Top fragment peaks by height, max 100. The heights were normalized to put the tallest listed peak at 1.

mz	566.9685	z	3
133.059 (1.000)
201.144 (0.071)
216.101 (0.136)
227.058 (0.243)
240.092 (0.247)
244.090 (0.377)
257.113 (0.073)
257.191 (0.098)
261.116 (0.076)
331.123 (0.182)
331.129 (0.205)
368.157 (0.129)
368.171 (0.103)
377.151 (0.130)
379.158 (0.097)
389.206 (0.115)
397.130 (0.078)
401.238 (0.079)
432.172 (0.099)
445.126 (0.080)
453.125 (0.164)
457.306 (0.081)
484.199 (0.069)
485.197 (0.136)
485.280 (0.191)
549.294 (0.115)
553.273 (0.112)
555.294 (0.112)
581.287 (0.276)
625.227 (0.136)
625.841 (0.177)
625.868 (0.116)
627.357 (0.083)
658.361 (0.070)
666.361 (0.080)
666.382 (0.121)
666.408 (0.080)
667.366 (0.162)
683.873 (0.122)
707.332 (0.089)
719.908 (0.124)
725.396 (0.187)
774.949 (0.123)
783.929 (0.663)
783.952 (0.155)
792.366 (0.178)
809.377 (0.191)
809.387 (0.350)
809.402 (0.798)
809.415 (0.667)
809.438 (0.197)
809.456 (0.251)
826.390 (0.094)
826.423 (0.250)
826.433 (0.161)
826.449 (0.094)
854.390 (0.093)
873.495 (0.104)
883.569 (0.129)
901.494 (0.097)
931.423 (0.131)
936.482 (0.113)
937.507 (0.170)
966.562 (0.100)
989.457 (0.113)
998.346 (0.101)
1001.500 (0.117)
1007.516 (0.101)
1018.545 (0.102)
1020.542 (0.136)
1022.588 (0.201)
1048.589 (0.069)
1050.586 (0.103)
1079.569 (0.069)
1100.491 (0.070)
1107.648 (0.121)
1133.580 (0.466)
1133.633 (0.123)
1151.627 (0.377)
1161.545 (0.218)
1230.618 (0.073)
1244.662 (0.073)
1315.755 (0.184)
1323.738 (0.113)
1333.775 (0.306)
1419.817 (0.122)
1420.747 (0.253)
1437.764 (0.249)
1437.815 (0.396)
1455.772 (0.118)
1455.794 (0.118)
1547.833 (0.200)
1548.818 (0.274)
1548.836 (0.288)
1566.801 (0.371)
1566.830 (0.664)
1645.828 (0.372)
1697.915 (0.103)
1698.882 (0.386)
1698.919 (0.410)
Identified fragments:
  133.06 y1
  261.12 y2
  666.36 y12^2+
  240.09 b2
  368.16 b3
  581.29 b5
  809.39 b7
  937.51 b8
  1050.59 b9
  1151.63 b10
  625.84 b11^2+
  719.91 b13^2+
  1566.83 b14
  783.93 b14^2+
  244.09 y2-NH3
  331.12 y3-NH3
  432.17 y4-NH3
  873.50 y8-NH3
  792.37 b7-NH3
  1133.58 b10-H2O
  1333.78 b12-H2O
  667.37 b12-H2O^2+
  1420.75 b13-H2O
  1548.82 b14-H2O
  1022.59 a9
  1698.88 p
  389.21 internal TVTS
Peptide: [Gln->pyro-Glu]-QQQGRLDKLTVTSQN
Confidence: almost certain, 99%
Not ruled out: -
PTMs: cyclisation to pyroglutamate on the N-terminus
Monoisotopic mass: 1697.8697 Da
Precursor mass error: +8.2 ppm
Intensity explained: 40%
Protein match: HLA class II histocompatibility antigen gamma chain (CD74, P04233)

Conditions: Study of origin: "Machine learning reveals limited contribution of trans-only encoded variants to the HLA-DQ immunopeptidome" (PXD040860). This one is from Homo sapiens. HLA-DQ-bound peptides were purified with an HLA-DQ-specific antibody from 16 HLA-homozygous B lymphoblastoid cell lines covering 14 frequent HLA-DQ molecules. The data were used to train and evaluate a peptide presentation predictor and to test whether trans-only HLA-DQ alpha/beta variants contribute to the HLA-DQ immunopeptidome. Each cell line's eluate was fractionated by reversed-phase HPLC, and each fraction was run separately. The sample: run type: fraction series; strain: IHW09075; material: HLA-homozygous B lymphoblastoid cells; medium: RPMI with 15% fetal bovine serum and sodium pyruvate; extract: HLA-DQ-bound peptides (SPVL3 antibody affinity eluate); fraction: RP-HPLC fraction 18. There was no protease digestion in this experiment. Instrument | TripleTOF 5600.